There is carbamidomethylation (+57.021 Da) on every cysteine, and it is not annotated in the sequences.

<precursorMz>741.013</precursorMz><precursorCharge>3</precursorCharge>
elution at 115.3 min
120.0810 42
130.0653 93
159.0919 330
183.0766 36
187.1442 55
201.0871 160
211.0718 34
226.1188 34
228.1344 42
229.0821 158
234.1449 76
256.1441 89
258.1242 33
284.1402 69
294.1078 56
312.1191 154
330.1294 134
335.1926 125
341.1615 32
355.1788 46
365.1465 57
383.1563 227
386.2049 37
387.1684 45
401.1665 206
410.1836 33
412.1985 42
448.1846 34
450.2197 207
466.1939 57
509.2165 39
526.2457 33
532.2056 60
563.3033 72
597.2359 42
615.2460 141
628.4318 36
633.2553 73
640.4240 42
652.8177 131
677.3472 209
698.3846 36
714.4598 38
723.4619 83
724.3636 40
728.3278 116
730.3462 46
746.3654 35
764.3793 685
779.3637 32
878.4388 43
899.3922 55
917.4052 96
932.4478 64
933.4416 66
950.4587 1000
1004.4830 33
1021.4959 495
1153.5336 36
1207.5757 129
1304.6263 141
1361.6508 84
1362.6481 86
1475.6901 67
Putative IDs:
- [Acetyl]-GETAMTINGPWAWSNIDTSK (very likely)
Elemental formula: C97H145N25O33S | Intensity explained: 79% | Cleavages seen: 17 of 19 | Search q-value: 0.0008 | Species: Escherichia coli | Order not shown by the fragments: G1-E2, S19-K20
Annotation:
* 201.0871 = a(2)
* 211.0718 = b(2)-H2O
* 228.1344 = internal IN
* 229.0821 = b(2)
* 234.1449 = y(2)
* 256.1441 = internal PW-CO
* 258.1242 = internal WA
* 284.1402 = internal PW
* 312.1191 = b(3)-H2O
* 330.1294 = b(3)
* 335.1926 = y(3)
* 341.1615 = internal GPW
* 355.1788 = internal PWA
* 383.1563 = b(4)-H2O
* 386.2049 = internal TING
* 401.1665 = b(4)
* 412.1985 = internal GPWA
* 450.2197 = y(4)
* 532.2056 = b(5)
* 563.3033 = y(5)
* 615.2460 = b(6)-H2O
* 633.2553 = b(6)
* 652.8177 = y(11)^2
* 677.3472 = y(6)
* 728.3278 = b(7)-H2O
* 746.3654 = y(7)-H2O
* 764.3793 = y(7)
* 899.3922 = b(9)-H2O
* 917.4052 = b(9)
* 932.4478 = y(8)-H2O
* 950.4587 = y(8)
* 1021.4959 = y(9)
* 1207.5757 = y(10)
* 1304.6263 = y(11)
* 1361.6508 = y(12)
* 1362.6481 = y(12)+i
* 1475.6901 = y(13)

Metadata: The specimen is from Homo sapiens. Experimental condition: material: recombinant DNMT3A1 (1-427) in complex with H3Kc36me2 nucleosomes; treatment: EDC/sulfo-NHS cross-linking; extract: gel bands above DNMT3A1 1-427, tryptic digest. Enzyme: trypsin. Data acquired on Orbitrap Fusion Lumos.